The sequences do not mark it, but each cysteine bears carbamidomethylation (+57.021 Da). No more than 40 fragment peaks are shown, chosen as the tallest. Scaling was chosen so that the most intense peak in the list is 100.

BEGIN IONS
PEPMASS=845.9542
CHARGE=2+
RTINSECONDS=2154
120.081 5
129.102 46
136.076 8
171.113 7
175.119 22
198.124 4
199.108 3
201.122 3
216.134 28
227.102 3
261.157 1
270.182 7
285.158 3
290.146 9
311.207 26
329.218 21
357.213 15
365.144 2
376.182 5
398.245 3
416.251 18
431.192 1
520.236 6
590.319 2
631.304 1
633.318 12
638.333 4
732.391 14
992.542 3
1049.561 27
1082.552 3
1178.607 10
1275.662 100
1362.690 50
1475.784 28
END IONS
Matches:
1) SKLSPEGFLVLTEDR	0.99
Molecular formula: C75H123N19O25 | Calculated mass: 1689.8938 Da | Mass error: +0.1 ppm | Matched intensity: 80% | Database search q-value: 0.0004 | Protein: NAD-specific glutamate dehydrogenase (LMXM_15_1010, E9AQA0) | Species: Leishmania mexicana | Precursor neutral mass: 1689.894 Da
Interpreted peaks:
- Imm-F, 120.081
- y1, 175.119
- b2-H2O, 198.124
- b2-NH3, 199.108
- int. LS, 201.122
- b2, 216.134
- int. PE, 227.102
- y2, 290.146
- b3-H2O, 311.207
- b3, 329.218
- b4-H2O, 398.245
- b4, 416.251
- int. PEGF, 431.192
- y4, 520.236
- y5, 633.318
- y11²⁺, 638.333
- y6, 732.391
- y8, 992.542
- y9, 1049.561
- y10, 1178.607
- y11, 1275.662
- y12, 1362.690
- y13, 1475.784

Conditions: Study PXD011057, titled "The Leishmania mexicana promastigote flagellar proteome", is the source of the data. Derived from Leishmania mexicana MHOM/GT/2001/U1103. Proteins were cut into peptides with trypsin. Data were collected on Q Exactive.